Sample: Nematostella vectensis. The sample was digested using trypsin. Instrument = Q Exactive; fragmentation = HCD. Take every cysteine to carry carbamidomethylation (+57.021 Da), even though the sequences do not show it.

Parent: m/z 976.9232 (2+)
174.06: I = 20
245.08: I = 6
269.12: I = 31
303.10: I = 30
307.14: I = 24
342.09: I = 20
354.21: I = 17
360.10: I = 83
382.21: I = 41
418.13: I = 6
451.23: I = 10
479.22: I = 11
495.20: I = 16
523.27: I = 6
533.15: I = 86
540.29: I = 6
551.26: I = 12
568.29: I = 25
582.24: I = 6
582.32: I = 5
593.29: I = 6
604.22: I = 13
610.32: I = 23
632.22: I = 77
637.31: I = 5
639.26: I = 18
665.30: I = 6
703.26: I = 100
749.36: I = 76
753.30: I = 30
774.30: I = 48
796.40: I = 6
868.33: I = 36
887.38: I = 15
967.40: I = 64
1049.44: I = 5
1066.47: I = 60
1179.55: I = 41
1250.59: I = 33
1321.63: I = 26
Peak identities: 307.14 (y2 +CK), 495.20 (y4 +GM), 582.24 (y5 +S), 639.26 (y6 +G), 753.30 (y7 +N), 868.33 (y8 +D), 967.40 (y9 +V), 1066.47 (y10 +V), 1179.55 (y11 +L), 1250.59 (y12 +A), 1321.63 (y13 +A), 174.06 (b1 +[+42.0106]-M), 303.10 (b2 +E), 418.13 (b3 +D), 533.15 (b4 +D), 632.22 (b5 +V), 703.26 (b6 +A), 774.30 (b7 +A), 887.38 (b8 +L), 1049.44 (y10-NH3), 604.22 (a5), 245.08 (int ED), 342.09 (int EDD-H2O), 360.10 (int EDD)
Putative IDs:
* [+42.0106]-MEDDVAALVVDNGSGMCK	99%
PTMs: acetylation on the N-terminus; Precursor mass error: -0.4 ppm; Explained intensity: 75%; Cleavages seen: 15 of 17; Species: Nematostella vectensis; Residues whose order the peaks leave open: G15-M16, C17-K18